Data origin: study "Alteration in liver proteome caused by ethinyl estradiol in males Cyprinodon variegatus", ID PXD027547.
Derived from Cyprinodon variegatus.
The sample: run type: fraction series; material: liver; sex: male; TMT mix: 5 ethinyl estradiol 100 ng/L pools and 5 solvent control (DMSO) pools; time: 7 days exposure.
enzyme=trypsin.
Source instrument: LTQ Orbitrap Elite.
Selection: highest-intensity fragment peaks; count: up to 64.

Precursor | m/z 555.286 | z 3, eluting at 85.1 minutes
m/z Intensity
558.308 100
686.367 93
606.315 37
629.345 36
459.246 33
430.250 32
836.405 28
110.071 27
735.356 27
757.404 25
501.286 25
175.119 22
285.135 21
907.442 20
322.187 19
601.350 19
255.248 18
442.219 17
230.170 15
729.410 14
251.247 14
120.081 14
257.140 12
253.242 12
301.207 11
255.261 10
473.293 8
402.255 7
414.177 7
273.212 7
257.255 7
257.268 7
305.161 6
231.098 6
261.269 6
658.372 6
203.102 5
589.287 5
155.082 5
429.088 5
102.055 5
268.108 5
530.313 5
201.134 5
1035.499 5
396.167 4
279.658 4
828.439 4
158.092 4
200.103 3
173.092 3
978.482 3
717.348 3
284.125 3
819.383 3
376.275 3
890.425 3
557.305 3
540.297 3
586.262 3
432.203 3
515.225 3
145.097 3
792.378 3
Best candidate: [TMT6plex]-AEAGAGAATEFHFR [secure, 99%]
Chemical formula: C71[13C]4H111N20[15N]O22
Calculated monoisotopic mass: 1662.8317 Da
Matched intensity: 88%
From protein: Ribosomal protein S10 (A0A3Q2FWB5)
Position in protein: 141-154
Protein's organism: Cyprinodon variegatus
Residues the ladder does not order: none
Ion assignments: imm E (102.055) | imm H (110.071) | imm F (120.081) | internal AT-CO (145.097) | internal AT-H2O (155.082) | y1-NH3 (158.092) | internal AT (173.092) | y1 (175.119) | internal AGA (200.103) | internal TE-CO (203.102) | intact tag (230.170) | internal TE (231.098) | internal FH-CO (257.140) | a1 (273.212) | internal FH (285.135) | b1 (301.207) | y2-NH3 (305.161) | y2 (322.187) | internal EFH-H2O (396.167) | a2 (402.255) | internal EFH (414.177) | b2 (430.250) | internal FHF (432.203) | y3-NH3 (442.219) | y3 (459.246) | a3 (473.293) | b3 (501.286) | internal TEFH (515.225) | a4 (530.313) | b4-H2O (540.297) | b4 (558.308) | y4-NH3 (589.287) | a5 (601.350) | y4 (606.315) | b5 (629.345) | a6 (658.372) | b6 (686.367) | y5-H2O (717.348) | a7 (729.410) | y5 (735.356) | b7 (757.404) | y6-NH3 (819.383) | b8 (828.439) | y6 (836.405) | y7 (907.442) | y8 (978.482) | y9 (1035.499)